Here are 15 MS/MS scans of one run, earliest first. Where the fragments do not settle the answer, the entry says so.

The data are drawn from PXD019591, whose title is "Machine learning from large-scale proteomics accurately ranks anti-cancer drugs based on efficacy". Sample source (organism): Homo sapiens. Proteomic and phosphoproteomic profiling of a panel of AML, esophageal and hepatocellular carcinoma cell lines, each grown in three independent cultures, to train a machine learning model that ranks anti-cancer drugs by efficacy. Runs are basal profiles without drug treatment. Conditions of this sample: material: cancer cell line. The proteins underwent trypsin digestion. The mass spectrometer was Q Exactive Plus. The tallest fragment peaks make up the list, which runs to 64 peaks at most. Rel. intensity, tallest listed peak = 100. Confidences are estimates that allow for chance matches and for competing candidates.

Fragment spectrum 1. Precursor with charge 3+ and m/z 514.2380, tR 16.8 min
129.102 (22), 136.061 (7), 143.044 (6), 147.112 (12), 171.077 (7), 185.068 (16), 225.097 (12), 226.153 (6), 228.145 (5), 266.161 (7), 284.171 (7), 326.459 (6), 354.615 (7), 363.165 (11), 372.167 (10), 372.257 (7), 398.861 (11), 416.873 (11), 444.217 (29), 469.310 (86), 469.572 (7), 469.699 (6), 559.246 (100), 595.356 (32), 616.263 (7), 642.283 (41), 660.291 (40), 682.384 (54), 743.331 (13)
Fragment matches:
mz,ion
559.246,b5
469.310,y4
682.384,y7-H3PO4
642.283,b6-H2O
660.291,b6
595.356,y6-H3PO4
444.217,b4
129.102,y1-H2O
743.331,b7-H2O
147.112,y1
372.167,b7-H2O 2+
372.257,y3
226.153,int(PK)
228.145,b2
Top hit: RASEDTTSGS[Phospho]PPKK
Estimated confidence: fairly confident
Other possibilities: none

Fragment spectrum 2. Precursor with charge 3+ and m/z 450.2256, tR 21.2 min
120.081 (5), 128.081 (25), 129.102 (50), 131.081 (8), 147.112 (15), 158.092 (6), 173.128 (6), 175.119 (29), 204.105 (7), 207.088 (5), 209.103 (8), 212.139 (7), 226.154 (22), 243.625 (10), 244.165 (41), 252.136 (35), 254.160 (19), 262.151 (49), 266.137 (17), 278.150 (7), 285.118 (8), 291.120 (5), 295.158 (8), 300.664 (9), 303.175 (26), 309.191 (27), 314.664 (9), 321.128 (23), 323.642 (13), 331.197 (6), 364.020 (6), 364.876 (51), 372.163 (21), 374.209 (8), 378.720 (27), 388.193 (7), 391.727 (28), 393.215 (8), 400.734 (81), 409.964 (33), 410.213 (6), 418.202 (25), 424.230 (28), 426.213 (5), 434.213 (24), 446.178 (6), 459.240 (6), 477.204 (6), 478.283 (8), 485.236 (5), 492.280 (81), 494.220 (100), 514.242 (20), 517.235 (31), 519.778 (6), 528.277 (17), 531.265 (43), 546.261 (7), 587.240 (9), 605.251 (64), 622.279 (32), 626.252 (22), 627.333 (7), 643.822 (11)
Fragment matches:
mz,ion
129.102,y1-H2O
262.151,b5 2+
244.165,y2
424.230,b4
626.252,y6
226.154,y2-H2O
528.277,y6-H3PO4
147.112,y1
204.105,b4-NH3 2+
Top hit: KSAHVTVSGGT[Phospho]PK
Estimated confidence: tentative
Other possibilities: KSAHVTVS[Phospho]GGTPK - doubtful

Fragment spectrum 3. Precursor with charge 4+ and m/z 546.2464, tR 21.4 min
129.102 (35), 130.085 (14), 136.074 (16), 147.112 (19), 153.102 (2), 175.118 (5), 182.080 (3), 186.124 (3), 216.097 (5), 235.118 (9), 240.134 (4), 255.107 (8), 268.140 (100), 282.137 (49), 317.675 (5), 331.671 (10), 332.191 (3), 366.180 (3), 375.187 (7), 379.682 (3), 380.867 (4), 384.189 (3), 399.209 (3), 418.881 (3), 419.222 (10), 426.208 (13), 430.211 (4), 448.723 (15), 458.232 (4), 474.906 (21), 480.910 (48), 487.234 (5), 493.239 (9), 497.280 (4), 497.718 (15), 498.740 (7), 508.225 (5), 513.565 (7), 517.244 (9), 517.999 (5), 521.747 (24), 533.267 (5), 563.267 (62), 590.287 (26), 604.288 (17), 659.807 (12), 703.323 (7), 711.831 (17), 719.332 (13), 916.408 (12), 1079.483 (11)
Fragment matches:
mz,ion
563.267,b5
282.137,b5 2+
129.102,y1-H2O
590.287,y6
521.747,parent-H3PO4 4+
147.112,y1
604.288,y11-H3PO4 2+
711.831,y13-H3PO4 2+
136.074,Y immonium
130.085,y1-NH3
719.332,y7
426.208,b4
916.408,y9-H3PO4
331.671,b6 2+
419.222,y4
255.107,b2-NH3
375.187,b7 2+
216.097,int(SQ)
533.267,y5
430.211,b8-H2O 2+
332.191,y3
366.180,b7-H2O 2+
Top hit: DRPGHVSQKYS[Phospho]QEGNSGQK
Estimated confidence: fairly confident
Other possibilities: DRPGHVS[Phospho]QKYSQEGNSGQK - doubtful

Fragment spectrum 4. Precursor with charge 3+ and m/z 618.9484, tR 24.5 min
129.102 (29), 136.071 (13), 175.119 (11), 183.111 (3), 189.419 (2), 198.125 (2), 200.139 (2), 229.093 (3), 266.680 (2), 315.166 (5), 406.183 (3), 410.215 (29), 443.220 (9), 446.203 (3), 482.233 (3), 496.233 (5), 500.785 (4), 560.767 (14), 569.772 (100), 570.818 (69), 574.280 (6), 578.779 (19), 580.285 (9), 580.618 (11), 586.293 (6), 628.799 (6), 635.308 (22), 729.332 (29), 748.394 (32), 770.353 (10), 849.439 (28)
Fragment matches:
mz,ion
748.394,y7
849.439,y8
635.308,y6
175.119,y1
628.799,y12-H3PO4 2+
586.293,parent-H3PO4 3+
315.166,b3
183.111,b2-NH3
200.139,b2
Top hit: KADSVSS[Phospho]NHTLSSNATR
Estimated confidence: tentative
Other possibilities: KADSVS[Phospho]SNHTLSSNATR - tentative; KADS[Phospho]VSSNHTLSSNATR - doubtful

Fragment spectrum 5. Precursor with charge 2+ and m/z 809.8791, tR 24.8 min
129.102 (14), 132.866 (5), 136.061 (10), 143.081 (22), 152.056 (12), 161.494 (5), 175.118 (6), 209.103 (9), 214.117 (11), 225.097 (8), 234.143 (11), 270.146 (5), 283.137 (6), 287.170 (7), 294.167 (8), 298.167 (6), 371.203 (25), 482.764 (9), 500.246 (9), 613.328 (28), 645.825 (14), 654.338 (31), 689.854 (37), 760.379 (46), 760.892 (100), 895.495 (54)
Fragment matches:
mz,ion
760.892,parent-H3PO4 2+
895.495,y8
689.854,y14-H3PO4 2+
654.338,y13-H3PO4 2+
613.328,y5
371.203,y3
143.081,b2
129.102,y1-H2O
214.117,b3
234.143,y2
482.764,y9-H3PO4 2+
500.246,y4
225.097,int(HS)
Top hit: AAATGNAS[Phospho]PGKLEHSK
Estimated confidence: fairly confident
Other possibilities: none

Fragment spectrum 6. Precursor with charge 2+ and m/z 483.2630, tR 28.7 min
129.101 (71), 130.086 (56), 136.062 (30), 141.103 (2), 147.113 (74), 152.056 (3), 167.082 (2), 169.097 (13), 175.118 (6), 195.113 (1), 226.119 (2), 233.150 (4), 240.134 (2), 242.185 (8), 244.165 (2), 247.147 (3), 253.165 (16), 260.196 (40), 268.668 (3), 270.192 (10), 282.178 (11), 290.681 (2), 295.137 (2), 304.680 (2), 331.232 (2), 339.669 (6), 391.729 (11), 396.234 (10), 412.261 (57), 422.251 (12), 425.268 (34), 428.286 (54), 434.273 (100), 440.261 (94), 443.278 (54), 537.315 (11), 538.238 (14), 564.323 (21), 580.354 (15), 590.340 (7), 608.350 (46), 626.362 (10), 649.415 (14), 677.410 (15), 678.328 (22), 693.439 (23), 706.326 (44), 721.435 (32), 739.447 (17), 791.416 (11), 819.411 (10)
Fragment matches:
mz,ion
434.273,parent-H3PO4 2+
440.261,b4-H3PO4
147.113,y1
129.101,y1-H2O
130.086,y1-NH3
428.286,y4
608.350,b6-H3PO4
706.326,b6
260.196,y2
721.435,b7-H3PO4
678.328,a6
253.165,b2-NH3
538.238,b4
169.097,int(PA)
791.416,a7
282.178,int(PAL)
537.315,b5-H3PO4
819.411,b7
270.192,b2
242.185,y2-H2O
304.680,b6-H3PO4 2+
331.232,y3
141.103,int(PA-CO)
Top hit: LRTS[Phospho]PALK
Estimated confidence: fairly confident
Other possibilities: LRT[Phospho]SPALK - doubtful

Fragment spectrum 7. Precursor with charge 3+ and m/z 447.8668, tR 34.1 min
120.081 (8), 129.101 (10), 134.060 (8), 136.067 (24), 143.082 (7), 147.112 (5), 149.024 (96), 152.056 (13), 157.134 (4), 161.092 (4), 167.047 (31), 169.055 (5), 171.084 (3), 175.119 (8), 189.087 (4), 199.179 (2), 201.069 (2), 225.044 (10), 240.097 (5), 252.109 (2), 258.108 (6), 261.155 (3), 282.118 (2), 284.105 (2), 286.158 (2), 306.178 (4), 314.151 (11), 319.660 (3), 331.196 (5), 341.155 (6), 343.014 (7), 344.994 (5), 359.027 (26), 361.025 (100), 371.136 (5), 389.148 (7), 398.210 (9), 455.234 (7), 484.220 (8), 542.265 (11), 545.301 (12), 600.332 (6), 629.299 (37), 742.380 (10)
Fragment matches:
mz,ion
629.299,y6
542.265,y5
129.101,y1-H2O
742.380,y7
398.210,y3
389.148,b4-H3PO4
455.234,y4
258.108,b3-H3PO4
147.112,y1
189.087,b2
161.092,a2
261.155,y2
Top hit: STS[Phospho]MLISSGHNK
Estimated confidence: leaning
Other possibilities: S[Phospho]TSMLISSGHNK - doubtful; ST[Phospho]SMLISSGHNK - doubtful

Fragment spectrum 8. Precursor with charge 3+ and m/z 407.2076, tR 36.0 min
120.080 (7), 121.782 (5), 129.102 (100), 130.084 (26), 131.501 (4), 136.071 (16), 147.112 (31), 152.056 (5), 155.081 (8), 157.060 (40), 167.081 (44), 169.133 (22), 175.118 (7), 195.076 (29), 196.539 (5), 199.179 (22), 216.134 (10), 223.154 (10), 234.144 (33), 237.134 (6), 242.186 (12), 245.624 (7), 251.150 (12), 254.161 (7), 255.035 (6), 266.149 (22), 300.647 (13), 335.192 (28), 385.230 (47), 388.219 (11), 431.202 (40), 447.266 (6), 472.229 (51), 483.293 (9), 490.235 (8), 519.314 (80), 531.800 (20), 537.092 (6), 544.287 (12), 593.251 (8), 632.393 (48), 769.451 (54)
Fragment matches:
mz,ion
129.102,y1-H2O
519.314,y5
769.451,y7
632.393,y6
385.230,y7 2+
157.060,b2-H3PO4
234.144,y2
147.112,y1
335.192,y3
130.084,y1-NH3
251.150,y5-H2O 2+
388.219,y4-H2O
216.134,y2-H2O
483.293,y9 2+
490.235,b5-H3PO4
245.624,b5-H3PO4 2+
237.134,int(VH)
447.266,int(PVHI)
255.035,b2
Top hit: SS[Phospho]PVHIIATSK
Estimated confidence: leaning
Other possibilities: S[Phospho]SPVHIIATSK - doubtful

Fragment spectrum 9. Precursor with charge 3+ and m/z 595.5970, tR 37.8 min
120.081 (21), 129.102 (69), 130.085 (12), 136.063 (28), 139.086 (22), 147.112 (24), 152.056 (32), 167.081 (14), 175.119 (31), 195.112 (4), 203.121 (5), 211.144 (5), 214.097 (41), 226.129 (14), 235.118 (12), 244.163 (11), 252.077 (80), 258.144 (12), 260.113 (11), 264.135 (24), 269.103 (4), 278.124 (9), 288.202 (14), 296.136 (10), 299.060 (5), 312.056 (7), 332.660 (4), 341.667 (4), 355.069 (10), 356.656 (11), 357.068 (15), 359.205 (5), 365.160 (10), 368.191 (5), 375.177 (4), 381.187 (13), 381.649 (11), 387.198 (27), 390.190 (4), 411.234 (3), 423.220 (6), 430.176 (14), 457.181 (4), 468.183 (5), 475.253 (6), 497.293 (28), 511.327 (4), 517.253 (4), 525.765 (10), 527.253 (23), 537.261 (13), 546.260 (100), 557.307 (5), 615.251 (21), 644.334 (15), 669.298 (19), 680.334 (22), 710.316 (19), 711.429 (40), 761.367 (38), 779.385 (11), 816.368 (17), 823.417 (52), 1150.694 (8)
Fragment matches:
mz,ion
761.367,y7-H3PO4
175.119,y1
387.198,y3
264.135,y5-H3PO4 2+
527.253,y5-H3PO4
120.081,F immonium
615.251,b6
430.176,y7 2+
381.187,y7-H3PO4 2+
356.656,b7 2+
381.649,y6 2+
296.136,b3
278.124,b3-H2O
468.183,b5
457.181,int(HGDF)
332.660,y6-H3PO4 2+
Top hit: ASHGDFPLTPHAS[Phospho]PDR
Estimated confidence: confident
Other possibilities: none

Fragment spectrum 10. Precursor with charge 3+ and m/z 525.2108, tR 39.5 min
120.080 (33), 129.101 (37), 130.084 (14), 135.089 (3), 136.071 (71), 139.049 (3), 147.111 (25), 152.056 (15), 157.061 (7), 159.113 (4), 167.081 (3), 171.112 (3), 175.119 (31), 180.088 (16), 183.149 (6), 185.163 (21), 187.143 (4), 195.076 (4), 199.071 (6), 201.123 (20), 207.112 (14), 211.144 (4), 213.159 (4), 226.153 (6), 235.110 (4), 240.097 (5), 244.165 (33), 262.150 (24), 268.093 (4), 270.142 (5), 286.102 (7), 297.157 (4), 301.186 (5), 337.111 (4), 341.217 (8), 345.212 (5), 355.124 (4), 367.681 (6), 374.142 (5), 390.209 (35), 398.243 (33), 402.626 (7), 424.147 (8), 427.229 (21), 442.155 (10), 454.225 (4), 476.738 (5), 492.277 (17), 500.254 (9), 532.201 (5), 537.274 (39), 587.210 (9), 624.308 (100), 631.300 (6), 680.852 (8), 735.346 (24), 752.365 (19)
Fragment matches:
mz,ion
624.308,y5
537.274,y4
390.209,y3
120.080,F immonium
175.119,y1
735.346,y6-NH3
262.150,y2
752.365,y6
157.061,b2-H3PO4
367.681,y6-H2O 2+
Top hit: S[Phospho]SSESYTQSFQSR
Estimated confidence: doubtful
Other possibilities: SS[Phospho]SESYTQSFQSR - doubtful; SSSES[Phospho]YTQSFQSR - doubtful; SSS[Phospho]ESYTQSFQSR - doubtful

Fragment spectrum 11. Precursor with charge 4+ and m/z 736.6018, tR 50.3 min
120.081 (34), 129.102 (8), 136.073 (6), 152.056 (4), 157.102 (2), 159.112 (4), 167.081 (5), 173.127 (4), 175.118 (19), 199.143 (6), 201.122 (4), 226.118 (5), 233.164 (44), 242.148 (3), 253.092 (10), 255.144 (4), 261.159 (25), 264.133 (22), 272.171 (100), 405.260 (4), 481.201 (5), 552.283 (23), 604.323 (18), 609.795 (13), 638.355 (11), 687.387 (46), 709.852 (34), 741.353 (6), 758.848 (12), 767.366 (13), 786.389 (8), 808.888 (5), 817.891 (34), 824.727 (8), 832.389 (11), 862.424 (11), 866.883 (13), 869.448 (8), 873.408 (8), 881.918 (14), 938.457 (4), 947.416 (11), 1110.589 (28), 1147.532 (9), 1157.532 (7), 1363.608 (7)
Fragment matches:
mz,ion
272.171,y2
233.164,a2
120.081,F immonium
709.852,y12-H3PO4 2+
817.891,y14-H3PO4 2+
261.159,b2
552.283,y9-H3PO4 2+
175.118,y1
881.918,y15-H3PO4 2+
767.366,y13-H3PO4 2+
866.883,y14 2+
609.795,y10-H3PO4 2+
758.848,y12 2+
253.092,int(DH)
869.448,b7
741.353,b6
481.201,int(LDHD)
173.127,int(SI-CO)
938.457,y16-H3PO4 2+
255.144,y2-NH3
201.122,int(SI)
242.148,int(LQ)
Top hit: LFLDHDKTLQTDSIDSFETQRT[Phospho]PR
Estimated confidence: leaning
Other possibilities: LFLDHDKTLQTDSIDS[Phospho]FETQRTPR - doubtful; LFLDHDKTLQTDSIDSFET[Phospho]QRTPR - doubtful

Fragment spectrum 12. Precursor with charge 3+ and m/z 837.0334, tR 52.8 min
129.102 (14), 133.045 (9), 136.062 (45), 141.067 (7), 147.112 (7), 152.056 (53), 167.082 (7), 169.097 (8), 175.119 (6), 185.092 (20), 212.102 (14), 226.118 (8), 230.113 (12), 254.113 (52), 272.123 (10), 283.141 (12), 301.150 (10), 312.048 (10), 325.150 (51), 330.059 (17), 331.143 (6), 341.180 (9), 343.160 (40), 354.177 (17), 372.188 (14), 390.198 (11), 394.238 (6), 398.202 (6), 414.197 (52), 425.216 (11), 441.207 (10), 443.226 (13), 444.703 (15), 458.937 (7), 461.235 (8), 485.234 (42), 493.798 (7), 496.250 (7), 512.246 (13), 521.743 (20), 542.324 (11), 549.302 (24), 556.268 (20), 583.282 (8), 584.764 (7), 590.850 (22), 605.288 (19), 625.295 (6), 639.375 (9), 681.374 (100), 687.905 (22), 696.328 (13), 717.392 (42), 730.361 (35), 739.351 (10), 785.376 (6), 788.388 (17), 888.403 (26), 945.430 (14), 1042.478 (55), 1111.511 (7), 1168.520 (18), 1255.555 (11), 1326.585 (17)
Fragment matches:
mz,ion
1042.478,y12
414.197,b5
254.113,b3-H2O
325.150,b4-H2O
485.234,b6
343.160,b4
888.403,y10
521.743,y12 2+
556.268,b7
185.092,b2
605.288,y7
1168.520,y14-H3PO4
1326.585,y16-H3PO4
444.703,y10 2+
129.102,y1-H2O
372.188,y4-H2O
945.430,y11
212.102,int(GPG)
443.226,y5-H2O
696.328,b9-H2O
230.113,int(ASA)
390.198,y4
1255.555,y15-H3PO4
272.123,b3
301.150,int(ASAA)
461.235,y5
167.082,b2-H2O
147.112,y1
584.764,y14-H3PO4 2+
785.376,b10
625.295,b8-H2O
Top hit: [Acetyl]-AASAAAASAAAASAASGS[Phospho]PGPGEGSAGGEK
Estimated confidence: fairly confident
Other possibilities: none

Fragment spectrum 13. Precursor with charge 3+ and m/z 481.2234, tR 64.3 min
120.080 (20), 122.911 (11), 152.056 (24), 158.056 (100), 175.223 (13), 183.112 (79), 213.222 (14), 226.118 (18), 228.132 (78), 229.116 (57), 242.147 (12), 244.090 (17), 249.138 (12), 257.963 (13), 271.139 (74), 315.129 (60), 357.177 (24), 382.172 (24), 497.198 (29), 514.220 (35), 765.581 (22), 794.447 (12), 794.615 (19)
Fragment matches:
mz,ion
228.132,a3
514.220,y4
497.198,y4-NH3
357.177,b4
Top hit: SAPTSPTATNISS[Phospho]K
Estimated confidence: doubtful
Other possibilities: SAPTSPTATNIS[Phospho]SK - doubtful; SAPTS[Phospho]PTATNISSK - doubtful

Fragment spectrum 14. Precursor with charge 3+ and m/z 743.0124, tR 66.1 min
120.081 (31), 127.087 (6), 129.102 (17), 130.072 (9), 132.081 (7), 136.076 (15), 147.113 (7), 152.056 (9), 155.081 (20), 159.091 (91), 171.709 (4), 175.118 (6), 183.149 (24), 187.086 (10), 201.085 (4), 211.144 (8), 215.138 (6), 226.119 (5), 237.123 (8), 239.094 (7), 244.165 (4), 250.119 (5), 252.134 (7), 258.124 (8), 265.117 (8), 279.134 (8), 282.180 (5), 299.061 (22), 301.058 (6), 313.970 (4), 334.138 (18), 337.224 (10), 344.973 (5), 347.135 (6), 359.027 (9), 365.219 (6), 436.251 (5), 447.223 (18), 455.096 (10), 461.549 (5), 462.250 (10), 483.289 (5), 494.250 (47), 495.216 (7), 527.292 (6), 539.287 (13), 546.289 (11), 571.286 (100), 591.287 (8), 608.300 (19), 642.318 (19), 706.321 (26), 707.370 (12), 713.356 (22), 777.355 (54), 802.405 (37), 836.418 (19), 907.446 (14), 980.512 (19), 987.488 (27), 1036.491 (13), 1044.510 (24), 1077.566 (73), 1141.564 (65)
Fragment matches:
mz,ion
571.286,y11 2+
159.091,W immonium
1077.566,y11-CH4SO
1141.564,y11
777.355,y7
494.250,y9 2+
802.405,b8-H3PO4
987.488,y9
706.321,y6
1044.510,y10
183.149,int(PL-CO)
713.356,y7-CH4SO
155.081,int(PG)
642.318,y6-CH4SO
980.512,y10-CH4SO
447.223,b4-H3PO4
334.138,b3-H3PO4
136.076,Y immonium
539.287,y11-CH4SO 2+
546.289,b5-H3PO4
462.250,y9-CH4SO 2+
130.072,y2-NH3 2+
211.144,int(PL)
591.287,y5
237.123,a2
258.124,int(AW)
265.117,b2
252.134,int(PGP)
365.219,int(PGPL)
175.118,y1
527.292,y5-CH4SO
127.087,int(PG-CO)
282.180,int(PLA)
436.251,int(PGPLA)
Top hit: TYS[Phospho]LVGQAWPGPLADM[Oxidation]APTR
Estimated confidence: fairly confident
Other possibilities: T[Phospho]YSLVGQAWPGPLADM[Oxidation]APTR - doubtful

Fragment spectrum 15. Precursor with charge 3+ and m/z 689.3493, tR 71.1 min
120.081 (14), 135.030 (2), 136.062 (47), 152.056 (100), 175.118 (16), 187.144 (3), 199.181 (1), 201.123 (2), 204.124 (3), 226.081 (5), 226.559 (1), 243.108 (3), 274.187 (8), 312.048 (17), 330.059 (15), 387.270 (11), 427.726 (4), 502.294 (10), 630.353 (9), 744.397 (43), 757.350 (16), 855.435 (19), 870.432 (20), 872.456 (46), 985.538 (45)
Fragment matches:
mz,ion
872.456,y7
985.538,y8
744.397,y6
870.432,b8-H3PO4
855.435,y7-NH3
757.350,b7-H3PO4
175.118,y1
120.081,F immonium
387.270,y3
502.294,y4
630.353,y5
274.187,y2
427.726,y7-H2O 2+
243.108,int(QN)
201.123,b2
Top hit: LSFS[Phospho]PENILIQNQDIVR
Estimated confidence: fairly confident
Other possibilities: none